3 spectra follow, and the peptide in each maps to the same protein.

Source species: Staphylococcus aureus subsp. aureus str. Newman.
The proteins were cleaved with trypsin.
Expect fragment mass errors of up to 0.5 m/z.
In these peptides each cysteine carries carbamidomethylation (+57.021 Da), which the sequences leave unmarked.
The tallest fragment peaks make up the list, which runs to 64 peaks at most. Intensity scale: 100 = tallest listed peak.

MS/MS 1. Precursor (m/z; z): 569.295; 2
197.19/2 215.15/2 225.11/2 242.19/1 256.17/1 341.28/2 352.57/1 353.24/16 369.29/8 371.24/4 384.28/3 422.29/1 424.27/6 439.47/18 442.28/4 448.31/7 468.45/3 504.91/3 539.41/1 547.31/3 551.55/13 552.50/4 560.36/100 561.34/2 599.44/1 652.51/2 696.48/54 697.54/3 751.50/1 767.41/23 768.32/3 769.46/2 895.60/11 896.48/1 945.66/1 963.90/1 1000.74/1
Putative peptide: EIQAPMVGHR [0.99]
Peak labels:
197.19/2 [n/a] 215.15/2 [n/a] 225.11/2 [n/a] 242.19/1 [n/a] 256.17/1 [n/a] 341.28/2 [n/a] 352.57/1 [n/a] 353.24/16 [b3-H2O] 369.29/8 [y3] 371.24/4 [b3] 384.28/3 [y7²⁺] 422.29/1 [n/a] 424.27/6 [b4-H2O] 439.47/18 [y8-H2O²⁺] 442.28/4 [b4] 448.31/7 [y8²⁺] 468.45/3 [y4] 504.91/3 [y9²⁺] 539.41/1 [n/a] 547.31/3 [n/a] 551.55/13 [n/a] 552.50/4 [n/a] 560.36/100 [precursor-H2O²⁺] 561.34/2 [n/a] 599.44/1 [n/a] 652.51/2 [n/a] 696.48/54 [y6] 697.54/3 [y6 isotope] 751.50/1 [n/a] 767.41/23 [y7] 768.32/3 [y7 isotope] 769.46/2 [b7] 895.60/11 [y8] 896.48/1 [y8 isotope] 945.66/1 [n/a] 963.90/1 [n/a] 1000.74/1 [n/a]

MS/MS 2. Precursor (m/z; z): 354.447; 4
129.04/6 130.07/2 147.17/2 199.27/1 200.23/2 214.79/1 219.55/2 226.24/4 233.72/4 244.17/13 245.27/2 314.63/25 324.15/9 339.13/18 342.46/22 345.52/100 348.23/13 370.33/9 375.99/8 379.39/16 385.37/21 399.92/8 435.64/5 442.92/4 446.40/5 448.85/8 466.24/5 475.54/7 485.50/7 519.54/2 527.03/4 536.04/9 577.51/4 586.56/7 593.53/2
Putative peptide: AKEHFKEVTTPK [0.99]
Peak labels:
129.04/6 [n/a] 130.07/2 [n/a] 147.17/2 [n/a] 199.27/1 [n/a] 200.23/2 [b2] 214.79/1 [n/a] 219.55/2 [n/a] 226.24/4 [y2-H2O] 233.72/4 [b4²⁺] 244.17/13 [y2] 245.27/2 [n/a] 314.63/25 [n/a] 324.15/9 [b8³⁺] 339.13/18 [n/a] 342.46/22 [n/a] 345.52/100 [y3] 348.23/13 [n/a] 370.33/9 [n/a] 375.99/8 [n/a] 379.39/16 [n/a] 385.37/21 [n/a] 399.92/8 [n/a] 435.64/5 [n/a] 442.92/4 [n/a] 446.40/5 [y4] 448.85/8 [n/a] 466.24/5 [b4] 475.54/7 [y8²⁺] 485.50/7 [b8²⁺] 519.54/2 [n/a] 527.03/4 [n/a] 536.04/9 [b9²⁺] 577.51/4 [n/a] 586.56/7 [b10²⁺] 593.53/2 [n/a]

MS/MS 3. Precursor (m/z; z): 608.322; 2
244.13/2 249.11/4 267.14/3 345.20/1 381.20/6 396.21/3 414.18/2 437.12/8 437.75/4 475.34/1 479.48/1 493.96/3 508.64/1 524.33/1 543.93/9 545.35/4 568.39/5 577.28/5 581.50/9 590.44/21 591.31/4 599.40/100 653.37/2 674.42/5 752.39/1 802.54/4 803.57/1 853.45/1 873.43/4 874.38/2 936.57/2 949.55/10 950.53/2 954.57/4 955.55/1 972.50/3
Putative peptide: EHFKEVTTPK [0.99]
Peak labels:
244.13/2 [y2] 249.11/4 [b2-H2O] 267.14/3 [b2] 345.20/1 [y3] 381.20/6 [n/a] 396.21/3 [b3-H2O] 414.18/2 [b3] 437.12/8 [n/a] 437.75/4 [n/a] 475.34/1 [n/a] 479.48/1 [n/a] 493.96/3 [n/a] 508.64/1 [n/a] 524.33/1 [n/a] 543.93/9 [y9²⁺] 545.35/4 [y5] 568.39/5 [n/a] 577.28/5 [n/a] 581.50/9 [n/a] 590.44/21 [n/a] 591.31/4 [n/a] 599.40/100 [precursor-H2O²⁺] 653.37/2 [n/a] 674.42/5 [y6] 752.39/1 [b6-H2O] 802.54/4 [y7] 803.57/1 [y7 isotope] 853.45/1 [b7-H2O] 873.43/4 [n/a] 874.38/2 [n/a] 936.57/2 [n/a] 949.55/10 [y8] 950.53/2 [y8 isotope] 954.57/4 [b8-H2O] 955.55/1 [n/a] 972.50/3 [b8]

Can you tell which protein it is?
Aminotransferase, class V (NWMN_1616, A0A0H3K8Z8).

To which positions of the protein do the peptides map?
EIQAPMVGHR (23-32), AKEHFKEVTTPK (212-223), EHFKEVTTPK (214-223).

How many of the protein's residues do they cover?
Coverage 6% (22/386 residues).